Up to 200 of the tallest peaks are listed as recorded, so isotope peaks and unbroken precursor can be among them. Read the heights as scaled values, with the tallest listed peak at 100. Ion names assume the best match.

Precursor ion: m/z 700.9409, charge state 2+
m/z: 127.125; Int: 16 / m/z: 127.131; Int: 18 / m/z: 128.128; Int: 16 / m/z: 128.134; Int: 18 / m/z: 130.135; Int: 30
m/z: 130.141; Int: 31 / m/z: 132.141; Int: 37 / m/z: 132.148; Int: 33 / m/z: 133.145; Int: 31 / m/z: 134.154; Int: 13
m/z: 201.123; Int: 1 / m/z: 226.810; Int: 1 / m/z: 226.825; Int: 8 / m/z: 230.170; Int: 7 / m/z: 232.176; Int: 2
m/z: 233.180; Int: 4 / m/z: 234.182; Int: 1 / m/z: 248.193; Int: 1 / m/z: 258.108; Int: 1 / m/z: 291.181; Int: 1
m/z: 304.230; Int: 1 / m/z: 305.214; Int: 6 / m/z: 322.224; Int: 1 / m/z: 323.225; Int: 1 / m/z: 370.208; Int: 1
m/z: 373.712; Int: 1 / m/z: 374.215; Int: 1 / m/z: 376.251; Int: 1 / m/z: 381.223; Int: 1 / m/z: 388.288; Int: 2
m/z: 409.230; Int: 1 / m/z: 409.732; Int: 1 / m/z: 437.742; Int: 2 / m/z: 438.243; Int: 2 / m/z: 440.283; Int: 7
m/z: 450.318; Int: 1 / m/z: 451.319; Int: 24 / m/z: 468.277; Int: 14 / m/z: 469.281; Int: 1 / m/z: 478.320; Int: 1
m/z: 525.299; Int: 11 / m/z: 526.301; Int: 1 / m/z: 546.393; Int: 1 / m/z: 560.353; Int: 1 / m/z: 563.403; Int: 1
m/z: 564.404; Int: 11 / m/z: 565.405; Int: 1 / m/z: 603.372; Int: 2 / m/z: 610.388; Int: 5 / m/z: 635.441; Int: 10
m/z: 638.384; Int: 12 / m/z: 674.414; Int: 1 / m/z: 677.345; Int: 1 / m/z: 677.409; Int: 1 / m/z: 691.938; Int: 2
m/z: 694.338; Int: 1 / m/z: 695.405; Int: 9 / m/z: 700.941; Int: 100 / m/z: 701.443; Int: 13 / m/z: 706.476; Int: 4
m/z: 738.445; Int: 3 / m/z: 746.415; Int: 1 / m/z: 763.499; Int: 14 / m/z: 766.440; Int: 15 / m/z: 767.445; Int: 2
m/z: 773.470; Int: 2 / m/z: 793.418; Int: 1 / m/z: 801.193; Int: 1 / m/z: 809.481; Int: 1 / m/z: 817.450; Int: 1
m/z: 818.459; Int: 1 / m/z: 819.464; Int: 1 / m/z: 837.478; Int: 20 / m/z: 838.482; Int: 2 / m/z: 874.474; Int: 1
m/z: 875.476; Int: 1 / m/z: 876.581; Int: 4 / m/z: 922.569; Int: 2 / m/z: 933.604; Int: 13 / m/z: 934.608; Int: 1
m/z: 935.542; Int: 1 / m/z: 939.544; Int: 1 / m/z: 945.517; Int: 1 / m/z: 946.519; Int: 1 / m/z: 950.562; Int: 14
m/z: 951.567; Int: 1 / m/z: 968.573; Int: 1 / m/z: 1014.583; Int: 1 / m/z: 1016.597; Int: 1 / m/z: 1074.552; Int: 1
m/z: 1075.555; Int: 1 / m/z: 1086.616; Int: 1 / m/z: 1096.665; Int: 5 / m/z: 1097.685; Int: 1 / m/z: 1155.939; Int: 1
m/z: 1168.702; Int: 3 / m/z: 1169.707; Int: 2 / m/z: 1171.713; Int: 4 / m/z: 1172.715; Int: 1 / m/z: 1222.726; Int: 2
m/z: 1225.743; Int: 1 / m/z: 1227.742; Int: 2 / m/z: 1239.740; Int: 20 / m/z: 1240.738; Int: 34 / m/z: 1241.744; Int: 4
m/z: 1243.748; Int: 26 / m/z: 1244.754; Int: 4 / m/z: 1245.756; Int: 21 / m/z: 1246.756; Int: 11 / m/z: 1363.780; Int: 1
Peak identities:
451.319  y1 +K[TMTpro]
564.404  y2 +I
635.441  y3 +A
706.476  y4 +A
763.499  y5 +G
876.581  y6 +L
933.604  y7 +G
468.277  b1 +[TMTpro]-Y
525.299  b2 +G
638.384  b3 +L
695.405  b4 +G
766.440  b5 +A
837.478  b6 +A
950.562  b7 +I
546.393  y2-H2O
440.283  a1
610.388  a3
738.445  a5
809.481  a6
922.569  a7
691.938  precursor-H2O^2
700.941  precursor^2
305.214  tag ion
127.125  reporter
127.131  reporter
128.128  reporter
128.134  reporter
130.135  reporter
130.141  reporter
132.141  reporter
132.148  reporter
133.145  reporter
134.154  reporter
469.281  b1 isotope
526.301  b2 isotope
565.405  y2 isotope
701.443  precursor^2 isotope
767.445  b5 isotope
838.482  b6 isotope
934.608  y7 isotope
951.567  b7 isotope
Assignment: [TMTpro]-YGLGAAIK[TMTpro]
Match confidence: 0.99
Close rivals: none in contention
Error: -0.8 ppm; Intensity explained: 73%; Bond coverage: 7 of 7; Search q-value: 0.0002; From protein: Peptidase M48 domain-containing protein (Bd2068, Q6MLE4); Observed mass: 1399.867 Da

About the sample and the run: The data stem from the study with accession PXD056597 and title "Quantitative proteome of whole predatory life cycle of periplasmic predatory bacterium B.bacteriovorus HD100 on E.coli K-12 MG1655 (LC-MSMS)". The origin of the sample is Bdellovibrio bacteriovorus HD100. Proteolysis was carried out with trypsin. Data were collected on Orbitrap Fusion Lumos.